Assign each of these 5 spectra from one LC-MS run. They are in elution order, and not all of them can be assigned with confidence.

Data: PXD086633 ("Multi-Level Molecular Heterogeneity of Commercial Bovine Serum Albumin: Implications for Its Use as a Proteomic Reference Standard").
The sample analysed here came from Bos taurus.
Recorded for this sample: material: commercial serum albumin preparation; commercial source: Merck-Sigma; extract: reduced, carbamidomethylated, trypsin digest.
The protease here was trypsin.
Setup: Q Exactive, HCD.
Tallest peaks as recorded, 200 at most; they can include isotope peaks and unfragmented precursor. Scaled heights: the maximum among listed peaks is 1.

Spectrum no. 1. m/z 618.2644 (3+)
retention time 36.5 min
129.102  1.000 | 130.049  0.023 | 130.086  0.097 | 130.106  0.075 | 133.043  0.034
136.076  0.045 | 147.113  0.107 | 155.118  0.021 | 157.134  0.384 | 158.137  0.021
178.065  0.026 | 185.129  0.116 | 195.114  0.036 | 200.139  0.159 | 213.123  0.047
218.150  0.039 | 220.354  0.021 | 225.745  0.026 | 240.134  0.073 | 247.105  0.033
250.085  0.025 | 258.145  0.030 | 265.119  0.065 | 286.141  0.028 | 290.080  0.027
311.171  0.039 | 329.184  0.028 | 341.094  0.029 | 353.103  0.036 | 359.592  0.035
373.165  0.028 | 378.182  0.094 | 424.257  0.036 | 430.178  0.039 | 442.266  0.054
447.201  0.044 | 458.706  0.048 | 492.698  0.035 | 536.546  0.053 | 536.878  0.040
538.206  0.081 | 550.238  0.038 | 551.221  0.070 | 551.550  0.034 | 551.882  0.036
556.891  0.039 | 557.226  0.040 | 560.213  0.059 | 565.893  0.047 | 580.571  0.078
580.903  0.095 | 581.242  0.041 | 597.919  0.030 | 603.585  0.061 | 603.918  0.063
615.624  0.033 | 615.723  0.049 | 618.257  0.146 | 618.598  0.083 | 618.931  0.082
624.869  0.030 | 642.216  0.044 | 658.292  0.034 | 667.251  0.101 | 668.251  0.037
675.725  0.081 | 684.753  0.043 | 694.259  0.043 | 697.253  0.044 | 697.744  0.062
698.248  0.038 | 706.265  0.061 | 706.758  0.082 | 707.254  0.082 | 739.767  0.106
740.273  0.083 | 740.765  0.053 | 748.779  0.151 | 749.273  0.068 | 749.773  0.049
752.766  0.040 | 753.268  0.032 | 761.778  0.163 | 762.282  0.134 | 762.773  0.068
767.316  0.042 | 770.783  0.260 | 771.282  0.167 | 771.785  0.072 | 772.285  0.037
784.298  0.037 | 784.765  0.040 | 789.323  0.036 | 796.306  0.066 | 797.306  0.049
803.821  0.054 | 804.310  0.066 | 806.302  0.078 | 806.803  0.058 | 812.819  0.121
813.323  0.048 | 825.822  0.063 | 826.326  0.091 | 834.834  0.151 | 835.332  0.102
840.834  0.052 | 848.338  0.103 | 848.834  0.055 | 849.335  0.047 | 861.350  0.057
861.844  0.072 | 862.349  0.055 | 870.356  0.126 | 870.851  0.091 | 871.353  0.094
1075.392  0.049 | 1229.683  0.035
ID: LAKEYEATLEEC[+57.0215]C[+57.0215]AK, carrying a calcium ion in place of two protons (+37.947 Da) at an undetermined site
Chance of being right: 0.90
Source protein: Albumin (ALB, P02769)
Location: 372-386
Fragment ions: [(129.102, "y1-H2O+"), (130.086, "y1-NH3+"), (130.106, "y1-H2O+ iso1"), (133.043, "Imm-C(cam)"), (136.076, "Imm-Y"), (147.113, "y1+"), (157.134, "a2+"), (158.137, "a2+ iso1"), (185.129, "b2+"), (200.139, "y2-H2O+"), (213.123, "b4-NH3++"), (218.150, "y2+"), (311.171, "int. AKE-H2O"), (329.184, "int. AKE"), (378.182, "y3+"), (424.257, "b4-H2O+"), (442.266, "b4+"), (538.206, "y4+"), (556.891, "y13+++"), (557.226, "y13+++ iso1"), (580.571, "y14+++"), (580.903, "y14+++ iso1"), (581.242, "y14+++ iso2"), (615.723, "y10-H2O++"), (658.292, "b11++"), (667.251, "y5+"), (668.251, "y5+ iso1"), (697.253, "y11-H2O++"), (697.744, "y11-NH3++"), (698.248, "y11-NH3++ iso1"), (706.265, "y11++"), (761.778, "y12-H2O++"), (762.282, "y12-H2O++ iso1"), (770.783, "y12++"), (771.282, "y12++ iso1"), (771.785, "y12++ iso2"), (772.285, "y12++ iso3"), (796.306, "y6+"), (797.306, "y6+ iso1"), (825.822, "y13-H2O++"), (826.326, "b7-NH3+"), (834.834, "y13++"), (835.332, "y13++ iso1"), (861.350, "y14-H2O++"), (861.844, "y14-NH3++"), (862.349, "y14-NH3++ iso1"), (870.356, "y14++"), (870.851, "y14++ iso1"), (871.353, "y14++ iso2")]

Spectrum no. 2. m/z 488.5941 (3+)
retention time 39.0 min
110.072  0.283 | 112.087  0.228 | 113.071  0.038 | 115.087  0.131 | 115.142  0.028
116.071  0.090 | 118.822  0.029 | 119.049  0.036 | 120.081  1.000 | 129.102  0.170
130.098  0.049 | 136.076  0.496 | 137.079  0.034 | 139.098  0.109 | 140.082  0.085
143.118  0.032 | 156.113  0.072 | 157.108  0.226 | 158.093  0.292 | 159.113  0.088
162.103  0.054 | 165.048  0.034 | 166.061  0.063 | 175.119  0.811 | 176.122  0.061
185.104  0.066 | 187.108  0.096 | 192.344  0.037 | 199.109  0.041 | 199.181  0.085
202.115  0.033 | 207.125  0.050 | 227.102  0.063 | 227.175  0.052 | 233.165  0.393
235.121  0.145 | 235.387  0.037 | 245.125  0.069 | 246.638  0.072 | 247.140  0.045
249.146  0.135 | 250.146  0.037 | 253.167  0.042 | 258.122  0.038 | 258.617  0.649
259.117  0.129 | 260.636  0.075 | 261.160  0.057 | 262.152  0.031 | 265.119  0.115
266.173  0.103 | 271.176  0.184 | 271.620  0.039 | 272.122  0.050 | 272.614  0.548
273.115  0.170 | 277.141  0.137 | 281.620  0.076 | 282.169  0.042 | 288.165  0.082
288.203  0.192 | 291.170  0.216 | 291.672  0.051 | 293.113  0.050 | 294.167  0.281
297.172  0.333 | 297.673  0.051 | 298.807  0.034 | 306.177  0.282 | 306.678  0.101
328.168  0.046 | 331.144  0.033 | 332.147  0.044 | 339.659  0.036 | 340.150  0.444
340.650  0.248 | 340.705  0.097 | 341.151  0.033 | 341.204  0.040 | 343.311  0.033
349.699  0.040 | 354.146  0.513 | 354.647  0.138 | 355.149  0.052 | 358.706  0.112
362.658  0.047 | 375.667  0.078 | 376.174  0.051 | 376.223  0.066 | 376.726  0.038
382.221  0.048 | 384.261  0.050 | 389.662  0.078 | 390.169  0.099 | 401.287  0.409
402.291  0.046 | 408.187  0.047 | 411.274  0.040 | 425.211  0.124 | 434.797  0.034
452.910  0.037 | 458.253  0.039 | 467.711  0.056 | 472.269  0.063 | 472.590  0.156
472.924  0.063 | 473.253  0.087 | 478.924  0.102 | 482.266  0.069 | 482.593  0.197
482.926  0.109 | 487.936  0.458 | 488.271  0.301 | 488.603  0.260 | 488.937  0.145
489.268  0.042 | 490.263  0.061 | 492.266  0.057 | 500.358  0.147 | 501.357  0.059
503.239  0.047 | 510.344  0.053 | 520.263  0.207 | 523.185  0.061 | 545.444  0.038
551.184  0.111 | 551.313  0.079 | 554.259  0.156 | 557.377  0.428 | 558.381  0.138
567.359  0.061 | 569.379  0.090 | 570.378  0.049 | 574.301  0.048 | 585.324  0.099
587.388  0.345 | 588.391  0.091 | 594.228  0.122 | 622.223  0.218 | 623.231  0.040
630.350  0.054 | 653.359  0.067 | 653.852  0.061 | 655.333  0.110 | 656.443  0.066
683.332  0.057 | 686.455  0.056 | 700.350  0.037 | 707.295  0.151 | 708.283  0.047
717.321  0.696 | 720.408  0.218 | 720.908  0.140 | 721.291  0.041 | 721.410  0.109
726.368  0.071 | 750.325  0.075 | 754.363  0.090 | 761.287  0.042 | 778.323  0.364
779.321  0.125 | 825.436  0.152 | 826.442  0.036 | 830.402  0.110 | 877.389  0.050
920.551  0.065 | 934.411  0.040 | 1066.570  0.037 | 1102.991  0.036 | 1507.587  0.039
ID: RHPEYAVSVLLR + an aluminium ion in place of three protons (+23.958 Da) (site open)
Chance of being right: 0.90
Source protein: Albumin (ALB, P02769)
Location: 360-371
Fragment ions: [(110.072, "Imm-H"), (112.087, "Imm-R-NH3"), (136.076, "Imm-Y"), (137.079, "Imm-Y iso1"), (157.108, "y1-H2O+"), (158.093, "y1-NH3+"), (175.119, "y1+"), (176.122, "y1+ iso1"), (187.108, "b3-H2O++"), (266.173, "a2+"), (271.176, "y2-NH3+"), (272.614, "b4++"), (273.115, "b4++ iso1"), (277.141, "b2-NH3+"), (288.203, "y2+"), (294.167, "b2+"), (354.146, "b5++"), (354.647, "b5++ iso1"), (355.149, "b5++ iso2"), (384.261, "y3-NH3+"), (389.662, "b6++"), (401.287, "y3+"), (402.291, "y3+ iso1"), (482.593, "precursor-H2O+++"), (482.926, "precursor-H2O+++ iso1"), (500.358, "y4+"), (501.357, "y4+ iso1"), (551.184, "int. HPE[+23.9581]Y"), (569.379, "y5-H2O+"), (570.378, "y5-H2O+ iso1"), (587.388, "y5+"), (588.391, "y5+ iso1"), (686.455, "y6+"), (750.325, "a6+"), (761.287, "b6-NH3+"), (778.323, "b6+"), (779.321, "b6+ iso1"), (877.389, "b7+"), (920.551, "y8+")]

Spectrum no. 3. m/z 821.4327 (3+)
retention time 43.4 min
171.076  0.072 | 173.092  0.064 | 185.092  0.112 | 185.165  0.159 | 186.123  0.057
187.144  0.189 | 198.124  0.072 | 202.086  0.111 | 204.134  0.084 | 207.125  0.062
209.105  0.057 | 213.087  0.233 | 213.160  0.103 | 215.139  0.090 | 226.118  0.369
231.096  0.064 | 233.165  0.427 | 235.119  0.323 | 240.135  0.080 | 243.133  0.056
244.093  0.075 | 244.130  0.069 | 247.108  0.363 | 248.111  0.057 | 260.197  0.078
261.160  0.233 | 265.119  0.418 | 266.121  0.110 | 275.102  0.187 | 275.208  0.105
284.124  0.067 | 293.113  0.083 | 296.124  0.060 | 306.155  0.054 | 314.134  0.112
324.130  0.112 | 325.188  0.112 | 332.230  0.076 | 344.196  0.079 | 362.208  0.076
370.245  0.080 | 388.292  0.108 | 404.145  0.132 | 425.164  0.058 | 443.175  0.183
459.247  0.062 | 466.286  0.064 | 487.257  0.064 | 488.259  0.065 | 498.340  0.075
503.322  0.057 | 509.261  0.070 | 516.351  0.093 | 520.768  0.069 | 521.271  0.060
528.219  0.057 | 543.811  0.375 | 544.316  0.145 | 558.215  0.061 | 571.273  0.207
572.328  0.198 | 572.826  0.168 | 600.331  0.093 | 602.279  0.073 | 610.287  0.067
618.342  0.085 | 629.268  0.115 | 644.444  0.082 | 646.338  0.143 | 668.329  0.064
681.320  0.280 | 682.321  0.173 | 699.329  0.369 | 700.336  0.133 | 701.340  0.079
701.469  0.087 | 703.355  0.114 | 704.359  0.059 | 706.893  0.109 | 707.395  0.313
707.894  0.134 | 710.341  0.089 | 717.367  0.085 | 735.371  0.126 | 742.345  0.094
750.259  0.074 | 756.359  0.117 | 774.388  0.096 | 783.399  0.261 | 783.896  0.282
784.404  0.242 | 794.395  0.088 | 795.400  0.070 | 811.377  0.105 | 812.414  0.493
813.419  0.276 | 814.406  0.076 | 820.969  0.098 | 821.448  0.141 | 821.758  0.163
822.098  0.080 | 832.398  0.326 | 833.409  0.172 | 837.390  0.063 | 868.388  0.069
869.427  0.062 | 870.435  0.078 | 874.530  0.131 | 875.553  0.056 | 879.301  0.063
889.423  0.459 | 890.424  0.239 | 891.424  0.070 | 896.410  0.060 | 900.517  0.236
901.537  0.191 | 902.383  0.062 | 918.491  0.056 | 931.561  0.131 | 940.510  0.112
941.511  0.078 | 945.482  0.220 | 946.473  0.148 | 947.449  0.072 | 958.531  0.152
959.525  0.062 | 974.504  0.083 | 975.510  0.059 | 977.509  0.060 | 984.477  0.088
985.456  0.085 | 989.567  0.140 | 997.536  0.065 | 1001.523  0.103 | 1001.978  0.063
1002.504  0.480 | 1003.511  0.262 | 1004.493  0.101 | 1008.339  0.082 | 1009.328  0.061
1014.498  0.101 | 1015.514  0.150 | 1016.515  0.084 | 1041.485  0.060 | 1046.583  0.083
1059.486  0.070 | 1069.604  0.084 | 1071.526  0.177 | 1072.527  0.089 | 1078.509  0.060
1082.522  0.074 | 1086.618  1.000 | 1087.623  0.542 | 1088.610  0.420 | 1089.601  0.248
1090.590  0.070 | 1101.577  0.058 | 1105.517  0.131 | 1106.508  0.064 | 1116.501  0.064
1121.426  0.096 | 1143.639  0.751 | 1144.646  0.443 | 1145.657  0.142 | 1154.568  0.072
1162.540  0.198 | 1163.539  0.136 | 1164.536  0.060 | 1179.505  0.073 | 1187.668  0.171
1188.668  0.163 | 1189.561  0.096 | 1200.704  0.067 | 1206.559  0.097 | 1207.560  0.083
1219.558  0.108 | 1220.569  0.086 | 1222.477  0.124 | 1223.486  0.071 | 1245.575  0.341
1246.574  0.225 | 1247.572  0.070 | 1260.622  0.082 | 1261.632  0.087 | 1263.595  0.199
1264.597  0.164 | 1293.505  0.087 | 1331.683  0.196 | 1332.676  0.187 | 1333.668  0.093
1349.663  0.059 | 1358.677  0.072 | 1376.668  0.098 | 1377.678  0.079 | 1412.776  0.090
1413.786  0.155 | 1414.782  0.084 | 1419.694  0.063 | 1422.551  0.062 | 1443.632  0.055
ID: LFTFH[+57.0215]ADIC[+57.0215]TLPDTEKQIKK
Chance of being right: 0.60
Next best: LFTFHAD[+57.0215]IC[+57.0215]TLPDTEKQIKK, probability 0.15
Fragment ions (top candidate): [(233.165, "a2+"), (261.160, "b2+"), (275.208, "y2+"), (296.124, "int. PDT-H2O"), (314.134, "int. PDT"), (344.196, "b3-H2O+"), (362.208, "b3+"), (370.245, "int. KQI"), (388.292, "y3+"), (443.175, "int. PDTE"), (498.340, "y4-H2O+"), (516.351, "y4+"), (528.219, "int. FH[+57.0215]AD"), (543.811, "y9++"), (544.316, "y9++ iso1"), (571.273, "int. PDTEK"), (644.444, "y5+"), (699.329, "int. PDTEKQ"), (700.336, "int. PDTEKQ iso1"), (701.340, "int. PDTEKQ iso2"), (703.355, "b5+"), (704.359, "b5+ iso1"), (774.388, "b6+"), (874.530, "y7+"), (889.423, "b7+"), (890.424, "b7+ iso1"), (891.424, "b7+ iso2"), (977.509, "y16++"), (989.567, "y8+"), (1002.504, "b8+"), (1003.511, "b8+ iso1"), (1086.618, "y9+"), (1087.623, "y9+ iso1"), (1101.577, "y18++"), (1162.540, "b9+"), (1163.539, "b9+ iso1"), (1164.536, "b9+ iso2"), (1245.575, "b10-H2O+"), (1246.574, "b10-H2O+ iso1"), (1247.572, "b10-H2O+ iso2"), (1263.595, "b10+"), (1264.597, "b10+ iso1"), (1376.668, "b11+"), (1377.678, "b11+ iso1")]

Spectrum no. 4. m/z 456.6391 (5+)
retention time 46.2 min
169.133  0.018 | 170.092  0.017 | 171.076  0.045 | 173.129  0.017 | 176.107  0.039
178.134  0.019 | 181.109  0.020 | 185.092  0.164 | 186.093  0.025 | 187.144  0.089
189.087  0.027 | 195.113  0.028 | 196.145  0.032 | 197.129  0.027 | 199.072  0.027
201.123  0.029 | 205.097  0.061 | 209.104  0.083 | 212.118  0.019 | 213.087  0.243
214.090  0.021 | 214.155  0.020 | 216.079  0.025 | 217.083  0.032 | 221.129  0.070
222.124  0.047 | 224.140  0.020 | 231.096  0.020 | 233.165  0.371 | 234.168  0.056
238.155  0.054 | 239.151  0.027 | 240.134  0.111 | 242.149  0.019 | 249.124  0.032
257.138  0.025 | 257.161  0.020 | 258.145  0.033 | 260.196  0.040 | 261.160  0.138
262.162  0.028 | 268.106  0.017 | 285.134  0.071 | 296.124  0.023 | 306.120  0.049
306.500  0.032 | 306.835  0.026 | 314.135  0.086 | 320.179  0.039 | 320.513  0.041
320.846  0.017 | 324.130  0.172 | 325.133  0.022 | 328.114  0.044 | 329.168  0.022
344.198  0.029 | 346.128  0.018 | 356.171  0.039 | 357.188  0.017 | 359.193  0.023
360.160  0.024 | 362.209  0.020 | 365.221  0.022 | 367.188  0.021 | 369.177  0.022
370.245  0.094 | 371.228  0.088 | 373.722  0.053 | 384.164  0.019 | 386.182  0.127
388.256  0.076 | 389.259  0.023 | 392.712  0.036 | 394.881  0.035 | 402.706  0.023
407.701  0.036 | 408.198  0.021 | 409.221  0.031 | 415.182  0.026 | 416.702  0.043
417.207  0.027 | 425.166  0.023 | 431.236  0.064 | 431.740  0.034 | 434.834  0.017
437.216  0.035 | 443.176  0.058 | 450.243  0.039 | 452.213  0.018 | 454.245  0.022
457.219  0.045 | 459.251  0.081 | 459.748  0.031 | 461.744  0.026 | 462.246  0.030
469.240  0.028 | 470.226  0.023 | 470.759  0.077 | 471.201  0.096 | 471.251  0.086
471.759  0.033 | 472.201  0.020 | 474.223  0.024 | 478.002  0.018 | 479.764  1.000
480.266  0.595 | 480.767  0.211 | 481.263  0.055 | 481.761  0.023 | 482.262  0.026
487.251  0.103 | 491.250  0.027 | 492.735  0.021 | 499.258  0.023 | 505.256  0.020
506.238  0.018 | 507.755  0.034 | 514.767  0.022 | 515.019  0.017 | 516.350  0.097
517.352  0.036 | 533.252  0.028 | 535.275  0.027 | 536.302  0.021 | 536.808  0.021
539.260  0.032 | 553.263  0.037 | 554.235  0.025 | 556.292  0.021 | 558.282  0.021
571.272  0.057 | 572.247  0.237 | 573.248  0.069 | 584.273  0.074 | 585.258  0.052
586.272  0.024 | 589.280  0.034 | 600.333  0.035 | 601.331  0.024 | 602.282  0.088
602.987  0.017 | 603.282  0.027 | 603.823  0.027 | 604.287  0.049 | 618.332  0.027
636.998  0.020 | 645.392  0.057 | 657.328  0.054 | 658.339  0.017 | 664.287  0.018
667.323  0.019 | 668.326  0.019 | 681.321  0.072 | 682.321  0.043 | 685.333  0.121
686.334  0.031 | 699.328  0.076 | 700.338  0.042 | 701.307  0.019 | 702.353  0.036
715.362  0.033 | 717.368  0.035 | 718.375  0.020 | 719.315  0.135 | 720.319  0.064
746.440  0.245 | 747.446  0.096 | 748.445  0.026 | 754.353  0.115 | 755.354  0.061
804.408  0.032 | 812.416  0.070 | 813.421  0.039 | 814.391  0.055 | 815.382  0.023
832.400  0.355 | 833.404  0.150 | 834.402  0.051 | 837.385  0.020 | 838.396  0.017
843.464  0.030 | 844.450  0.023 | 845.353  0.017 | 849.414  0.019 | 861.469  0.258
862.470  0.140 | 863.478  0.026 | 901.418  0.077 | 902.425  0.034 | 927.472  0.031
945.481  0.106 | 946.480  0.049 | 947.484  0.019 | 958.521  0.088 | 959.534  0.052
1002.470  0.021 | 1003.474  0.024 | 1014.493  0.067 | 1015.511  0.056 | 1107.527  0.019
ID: LFTFHADIC[+57.0215]TLPDTEKQIK picked at isotope +2
Chance of being right: 0.99
Calculated monoisotopic mass: 2276.1511 Da
Explained intensity: 65%
Source protein: Albumin (ALB, P02769)
Location: 529-547
Order taken from the database: L1-F2, F4-A6, I18-K19
Fragment ions: [(181.109, "int. HA-CO"), (185.092, "int. PD-CO"), (186.093, "int. PD-CO iso1"), (189.087, "int. DT-CO"), (199.072, "int. DT-H2O"), (209.104, "int. HA"), (213.087, "int. PD"), (214.090, "int. PD iso1"), (214.155, "int. QI-CO"), (217.083, "int. DT"), (221.129, "int. FT-CO"), (231.096, "int. TE"), (233.165, "a2+"), (234.168, "a2+ iso1"), (240.134, "int. EK-H2O"), (242.149, "int. QI"), (249.124, "int. FT"), (257.138, "int. FH-CO"), (257.161, "int. KQ"), (258.145, "int. EK"), (260.196, "y2+"), (261.160, "b2+"), (262.162, "b2+ iso1"), (285.134, "int. FH"), (296.124, "int. PDT-H2O"), (314.135, "int. PDT"), (320.179, "y8+++"), (320.513, "y8+++ iso1"), (320.846, "y8+++ iso2"), (324.130, "int. HAD"), (325.133, "int. HAD iso1"), (344.198, "b3-H2O+"), (356.171, "int. FHA"), (359.193, "b6++"), (362.209, "b3+"), (370.245, "y3-H2O+"), (371.228, "y3-NH3+"), (373.722, "y6++"), (386.182, "int. TFH"), (388.256, "y3+"), (389.259, "y3+ iso1"), (407.701, "b7-H2O++"), (416.702, "b7++"), (417.207, "b7++ iso1"), (431.236, "y7++"), (431.740, "y7++ iso1"), (437.216, "int. HADI"), (443.176, "int. PDTE"), (457.219, "int. TFHA"), (470.759, "y8-H2O++"), (471.201, "int. FHAD"), (471.251, "y8-NH3++"), (472.201, "int. FHAD iso1"), (474.223, "int. DTEK"), (479.764, "y8++"), (480.266, "y8++ iso1"), (480.767, "y8++ iso2"), (487.251, "int. TEKQ"), (516.350, "y4+"), (517.352, "y4+ iso1"), (533.252, "int. FTFH"), (536.302, "y9++"), (536.808, "y9++ iso1"), (553.263, "b9++"), (571.272, "int. PDTEK"), (645.392, "y5+"), (699.328, "int. PDTEKQ"), (700.338, "int. PDTEKQ iso1"), (717.368, "b6+"), (718.375, "b6+ iso1"), (746.440, "y6+"), (747.446, "y6+ iso1"), (748.445, "y6+ iso2"), (804.408, "a7+"), (814.391, "b7-H2O+"), (832.400, "b7+"), (833.404, "b7+ iso1"), (834.402, "b7+ iso2"), (843.464, "y7-H2O+"), (844.450, "y7-NH3+"), (861.469, "y7+"), (862.470, "y7+ iso1"), (863.478, "y7+ iso2"), (927.472, "b8-H2O+"), (945.481, "b8+"), (946.480, "b8+ iso1"), (947.484, "b8+ iso2"), (958.521, "y8+")]

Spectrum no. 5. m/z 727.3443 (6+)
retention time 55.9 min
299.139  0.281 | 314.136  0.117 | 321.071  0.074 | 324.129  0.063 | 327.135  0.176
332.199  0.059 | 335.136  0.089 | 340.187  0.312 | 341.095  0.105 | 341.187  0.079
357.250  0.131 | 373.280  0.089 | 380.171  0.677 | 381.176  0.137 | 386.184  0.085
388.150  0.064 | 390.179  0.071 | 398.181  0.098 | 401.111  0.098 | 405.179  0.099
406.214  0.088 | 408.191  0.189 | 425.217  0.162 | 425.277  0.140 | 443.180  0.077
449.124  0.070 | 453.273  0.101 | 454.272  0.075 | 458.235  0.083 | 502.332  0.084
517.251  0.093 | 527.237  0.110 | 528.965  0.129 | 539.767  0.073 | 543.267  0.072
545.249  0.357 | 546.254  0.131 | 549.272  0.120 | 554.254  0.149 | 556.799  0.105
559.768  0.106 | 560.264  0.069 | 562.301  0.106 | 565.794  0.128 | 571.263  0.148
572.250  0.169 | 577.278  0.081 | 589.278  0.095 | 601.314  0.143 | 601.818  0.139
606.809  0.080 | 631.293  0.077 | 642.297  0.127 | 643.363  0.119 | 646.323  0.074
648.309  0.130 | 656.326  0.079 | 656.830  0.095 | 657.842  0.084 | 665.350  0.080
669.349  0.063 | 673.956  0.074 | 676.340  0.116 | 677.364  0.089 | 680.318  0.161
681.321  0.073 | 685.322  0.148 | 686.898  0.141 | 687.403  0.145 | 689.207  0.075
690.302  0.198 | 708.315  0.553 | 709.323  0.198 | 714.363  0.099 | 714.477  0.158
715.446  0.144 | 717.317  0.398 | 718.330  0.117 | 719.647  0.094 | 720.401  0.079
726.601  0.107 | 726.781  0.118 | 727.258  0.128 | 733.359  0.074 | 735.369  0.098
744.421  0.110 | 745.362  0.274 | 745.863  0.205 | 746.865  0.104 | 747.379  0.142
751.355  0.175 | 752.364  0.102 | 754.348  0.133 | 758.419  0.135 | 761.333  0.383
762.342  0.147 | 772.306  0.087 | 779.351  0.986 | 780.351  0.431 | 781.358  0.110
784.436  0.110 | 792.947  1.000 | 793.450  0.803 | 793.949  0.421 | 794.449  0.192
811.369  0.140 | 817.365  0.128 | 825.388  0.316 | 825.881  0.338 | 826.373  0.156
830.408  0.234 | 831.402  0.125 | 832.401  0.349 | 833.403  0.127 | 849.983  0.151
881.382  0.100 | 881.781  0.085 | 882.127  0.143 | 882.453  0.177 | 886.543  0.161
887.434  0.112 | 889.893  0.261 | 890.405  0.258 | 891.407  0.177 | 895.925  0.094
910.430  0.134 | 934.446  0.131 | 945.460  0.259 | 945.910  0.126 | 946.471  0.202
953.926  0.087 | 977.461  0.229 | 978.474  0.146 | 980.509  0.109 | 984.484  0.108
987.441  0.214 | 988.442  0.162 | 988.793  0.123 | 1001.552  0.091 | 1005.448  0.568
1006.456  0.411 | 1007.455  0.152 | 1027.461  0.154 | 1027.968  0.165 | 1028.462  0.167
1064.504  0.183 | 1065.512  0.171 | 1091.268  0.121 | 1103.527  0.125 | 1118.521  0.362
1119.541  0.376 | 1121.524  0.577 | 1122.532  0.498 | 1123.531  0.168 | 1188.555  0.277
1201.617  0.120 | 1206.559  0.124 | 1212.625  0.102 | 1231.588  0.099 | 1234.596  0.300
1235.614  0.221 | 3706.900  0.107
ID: HPYFYAPELLYYANKYN[+0.9840]GVFQEC[+57.0215]C[+57.0215]QAEDKGAC[+57.0215]LLPK picked at isotope +1
Chance of being right: 0.65
Next best: HPYFYAPELLYYAN[+0.9840]KYNGVFQEC[+57.0215]C[+57.0215]QAEDKGAC[+57.0215]LLPK picked at isotope +1, probability 0.15; HPYFYAPELLYYANKYNGVFQEC[+57.0215]C[+57.0215]QAEDKGAC[+57.0215]LLPK picked at isotope +2, probability 0.10
Source protein: Albumin (ALB, P02769)
Location: 169-204
Fragment ions (top candidate): [(340.187, "int. PEL"), (341.187, "int. PEL iso1"), (357.250, "y3+"), (380.171, "b3-H2O+"), (381.176, "b3-H2O+ iso1"), (390.179, "b6++"), (398.181, "b3+"), (405.179, "int. FQE"), (408.191, "int. PYF"), (449.124, "int. C[+57.0215]C[+57.0215]Q"), (453.273, "int. PELL"), (527.237, "b4-H2O+"), (545.249, "b4+"), (546.254, "b4+ iso1"), (556.799, "y10-H2O++"), (559.768, "b9++"), (565.794, "y10++"), (601.314, "y11++"), (601.818, "y11++ iso1"), (642.297, "int. PYFYA"), (656.830, "y12-NH3++"), (665.350, "y12++"), (680.318, "a5+"), (681.321, "a5+ iso1"), (685.322, "y17+++"), (690.302, "b5-H2O+"), (708.315, "b5+"), (709.323, "b5+ iso1"), (718.330, "y18+++"), (745.362, "y13++"), (745.863, "y13++ iso1"), (751.355, "a6+"), (752.364, "a6+ iso1"), (758.419, "y7+"), (761.333, "b6-H2O+"), (762.342, "b6-H2O+ iso1"), (779.351, "b6+"), (780.351, "b6+ iso1"), (781.358, "b6+ iso2"), (825.388, "y14++"), (881.382, "y15-NH3++"), (889.893, "y15++"), (934.446, "y24+++"), (953.926, "y16++"), (987.441, "b8-H2O+"), (988.442, "b8-H2O+ iso1"), (988.793, "y25+++"), (1001.552, "y9+"), (1005.448, "b8+"), (1006.456, "b8+ iso1"), (1007.455, "b8+ iso2"), (1027.461, "y17++"), (1027.968, "y17++ iso1"), (1028.462, "y17++ iso2"), (1103.527, "b18++"), (1118.521, "b9+"), (1201.617, "y11+")]